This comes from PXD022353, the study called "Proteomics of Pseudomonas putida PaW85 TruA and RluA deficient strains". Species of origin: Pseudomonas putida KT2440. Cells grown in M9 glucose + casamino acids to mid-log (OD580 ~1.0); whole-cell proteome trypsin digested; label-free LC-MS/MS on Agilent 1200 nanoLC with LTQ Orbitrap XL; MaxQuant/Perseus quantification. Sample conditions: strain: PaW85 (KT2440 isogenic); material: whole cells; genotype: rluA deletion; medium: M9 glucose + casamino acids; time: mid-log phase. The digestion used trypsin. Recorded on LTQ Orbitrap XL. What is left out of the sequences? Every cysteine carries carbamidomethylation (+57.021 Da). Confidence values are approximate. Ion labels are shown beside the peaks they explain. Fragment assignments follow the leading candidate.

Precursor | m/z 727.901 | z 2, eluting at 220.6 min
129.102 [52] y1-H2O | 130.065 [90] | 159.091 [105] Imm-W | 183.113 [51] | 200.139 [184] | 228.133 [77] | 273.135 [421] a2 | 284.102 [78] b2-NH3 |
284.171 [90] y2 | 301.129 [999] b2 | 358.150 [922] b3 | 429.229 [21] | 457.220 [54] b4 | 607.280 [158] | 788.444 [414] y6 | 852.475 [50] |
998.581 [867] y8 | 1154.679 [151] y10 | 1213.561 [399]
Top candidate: NWGVPIPFFLHK
How sure: 90%
Modifications: none; Elemental formula: C74H103N17O14; Share of listed intensity explained: 80%; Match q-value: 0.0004; Protein: Isoleucine--tRNA ligase (ileS, Q88Q92); Location: 472-483; Observed mass: 1453.787 Da